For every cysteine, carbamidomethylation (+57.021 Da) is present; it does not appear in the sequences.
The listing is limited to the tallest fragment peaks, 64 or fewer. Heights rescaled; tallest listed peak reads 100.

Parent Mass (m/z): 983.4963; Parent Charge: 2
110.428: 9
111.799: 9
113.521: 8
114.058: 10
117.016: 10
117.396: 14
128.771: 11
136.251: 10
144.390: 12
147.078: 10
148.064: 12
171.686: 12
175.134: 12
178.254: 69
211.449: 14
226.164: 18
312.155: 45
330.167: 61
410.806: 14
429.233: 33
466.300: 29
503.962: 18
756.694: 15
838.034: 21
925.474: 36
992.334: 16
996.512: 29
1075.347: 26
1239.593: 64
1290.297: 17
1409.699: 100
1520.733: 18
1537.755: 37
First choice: DTLVQGLNEAGDDLEAVAK(+8) 0.90
Chemical formula: C76[13C]6H136N20[15N]2O33
Error: -0.1 ppm
Share of listed intensity explained: 54%
Bond coverage: 7 of 18
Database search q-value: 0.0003
Protein match: eIF5-mimic protein 1 (BZW2, Q9Y6E2)
Residues: 32-50
Organism: Homo sapiens
Residues whose order the peaks leave open: D1-L3, G6-L7, N8-E9, G11-V17, A18-K19
Assignments: 226.164 (y2); 312.155 (b3-H2O); 330.167 (b3); 429.233 (b4); 925.474 (y9); 996.512 (y10); 1239.593 (y12); 1409.699 (y14); 1520.733 (y15-NH3); 1537.755 (y15)

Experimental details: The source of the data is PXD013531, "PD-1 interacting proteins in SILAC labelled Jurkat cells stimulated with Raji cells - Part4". This sample is of Homo sapiens origin. Sample details: strain: Jurkat T cells with heavy-labelled Raji B cells; material: PD-1-OST affinity-purified complexes from cell lysate; extract: Strep-Tactin affinity purification. Protease: trypsin. Spectra from Orbitrap Fusion Lumos. The software merged each recognised isotope cluster into one peak at charge 1.